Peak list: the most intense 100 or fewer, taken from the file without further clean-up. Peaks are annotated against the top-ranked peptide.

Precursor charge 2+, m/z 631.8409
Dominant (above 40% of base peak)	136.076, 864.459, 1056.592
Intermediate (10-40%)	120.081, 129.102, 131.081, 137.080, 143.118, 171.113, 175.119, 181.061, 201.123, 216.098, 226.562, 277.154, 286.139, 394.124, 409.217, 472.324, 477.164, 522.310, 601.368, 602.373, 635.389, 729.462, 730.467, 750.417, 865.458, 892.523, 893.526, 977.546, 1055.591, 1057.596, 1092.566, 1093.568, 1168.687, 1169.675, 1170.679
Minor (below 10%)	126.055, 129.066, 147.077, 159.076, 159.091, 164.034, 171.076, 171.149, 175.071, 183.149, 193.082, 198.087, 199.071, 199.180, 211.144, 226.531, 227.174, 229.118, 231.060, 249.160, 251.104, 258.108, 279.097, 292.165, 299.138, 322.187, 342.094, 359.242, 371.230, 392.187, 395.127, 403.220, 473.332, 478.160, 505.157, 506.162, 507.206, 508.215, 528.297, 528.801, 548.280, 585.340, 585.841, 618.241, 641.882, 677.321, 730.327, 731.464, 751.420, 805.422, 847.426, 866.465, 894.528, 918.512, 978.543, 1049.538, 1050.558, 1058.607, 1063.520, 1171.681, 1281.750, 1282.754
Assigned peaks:
y1 175.119
y3 409.217
y4 522.310
y5 635.389
y6 750.417
y7 864.459
y8 977.546
y9 1092.566
b2 171.113
b3 286.139
y3-NH3 392.187
y7-NH3 847.426
a2 143.118
imm(Y) 136.076
imm(Y) 13C 137.080
y6 13C 751.420
y7 13C 865.458
y7 13C2 866.465
y8 13C 978.543
y9 13C 1093.568
Proposed peptides:
  GLDINDLIAYR, 0.99
Mods: none; Theoretical neutral mass: 1261.6667 Da; Precursor mass error: +0.5 ppm; Backbone bonds with an ion: 8 of 10; Order taken from the database: G1-L2, A9-Y10

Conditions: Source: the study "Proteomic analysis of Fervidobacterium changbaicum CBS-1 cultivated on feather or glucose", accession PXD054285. Sampled organism(s): Fervidobacterium changbaicum. Recorded for this sample: strain: CBS-1; genome: CP026721. The protease here was trypsin. Acquisition was done on Orbitrap Exploris 480.